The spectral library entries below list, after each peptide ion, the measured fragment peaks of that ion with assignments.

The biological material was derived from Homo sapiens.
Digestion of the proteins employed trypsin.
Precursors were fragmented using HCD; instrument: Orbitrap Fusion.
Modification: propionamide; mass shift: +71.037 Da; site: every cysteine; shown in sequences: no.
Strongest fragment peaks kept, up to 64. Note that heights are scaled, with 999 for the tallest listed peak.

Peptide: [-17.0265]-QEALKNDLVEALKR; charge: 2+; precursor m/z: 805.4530
120.0810; 94,
124.8645; 57,
127.4324; 58,
129.1029; 999,
133.2715; 49,
136.0764; 180,
141.5397; 53,
142.2221; 61,
144.3211; 52,
147.4847; 78,
167.3414; 60,
170.7792; 59,
175.1197; 462 <y1>,
176.6108; 65,
206.1225; 59,
242.1867; 96 <internal-LK>,
303.2106; 89,
312.1196; 123 <b3>,
397.2088; 113,
425.1987; 112,
435.3814; 95,
487.3401; 149 <y4>,
616.3830; 206 <y5>,
631.2363; 97,
715.4482; 138 <y6>,
796.9387; 188 <parent-NH3^2>,
828.5328; 327 <y7>,
943.5586; 343 <y8>,
1057.5962; 775 <y9>,
1185.6992; 180 <y10>
Confidence: 99%